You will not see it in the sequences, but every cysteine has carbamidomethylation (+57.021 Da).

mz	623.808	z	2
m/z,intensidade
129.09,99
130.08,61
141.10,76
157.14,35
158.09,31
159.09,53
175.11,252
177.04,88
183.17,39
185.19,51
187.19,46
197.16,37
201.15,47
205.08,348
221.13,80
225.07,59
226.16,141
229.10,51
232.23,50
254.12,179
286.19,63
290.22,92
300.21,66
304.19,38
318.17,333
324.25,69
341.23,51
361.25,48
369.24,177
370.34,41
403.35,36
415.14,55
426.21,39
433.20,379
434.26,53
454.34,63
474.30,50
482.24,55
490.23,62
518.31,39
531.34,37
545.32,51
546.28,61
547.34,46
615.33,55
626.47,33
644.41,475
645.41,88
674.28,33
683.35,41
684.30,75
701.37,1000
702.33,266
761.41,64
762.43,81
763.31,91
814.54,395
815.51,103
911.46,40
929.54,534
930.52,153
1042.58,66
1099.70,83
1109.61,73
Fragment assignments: 157.14 (y1-H2O), 175.11 (y1), 177.04 (a2), 187.19 (b2-H2O), 205.08 (b2), 286.19 (y2-H2O), 290.22 (a3), 300.21 (b3-H2O), 304.19 (y2), 318.17 (b3), 403.35 (y3), 415.14 (b4-H2O), 433.20 (b4), 434.26 (b4 isotope), 490.23 (y4), 518.31 (a5), 546.28 (b5), 547.34 (y5), 644.41 (y6), 645.41 (y6 isotope), 684.30 (y7-NH3), 701.37 (y7), 702.33 (y7 isotope), 814.54 (y8), 815.51 (y8 isotope), 911.46 (y9-H2O), 929.54 (y9), 930.52 (y9 isotope), 1042.58 (y10), 1099.70 (y11)
Best match: M[+15.9949]GLDIGPGSVER (prob. 99%)
Mods: oxidation on M1; Calculated mass: 1245.6023 Da; Explained intensity: 71%; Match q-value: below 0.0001; From protein: Phosphoglycerate kinase (pgk, A0QWW3); Protein's organism: Mycolicibacterium smegmatis; Measured neutral mass: 1245.601 Da

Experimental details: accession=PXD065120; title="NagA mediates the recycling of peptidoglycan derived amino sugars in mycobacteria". The biological source of the sample is Mycolicibacterium smegmatis. The sample: material: whole cells; medium: Middlebrook 7H9; time: mid-exponential phase (OD600 0.8); genotype: wild type. Proteins were proteolysed with trypsin. The data come from Orbitrap Fusion. Fragment masses are of low resolution, good to about 0.5 m/z.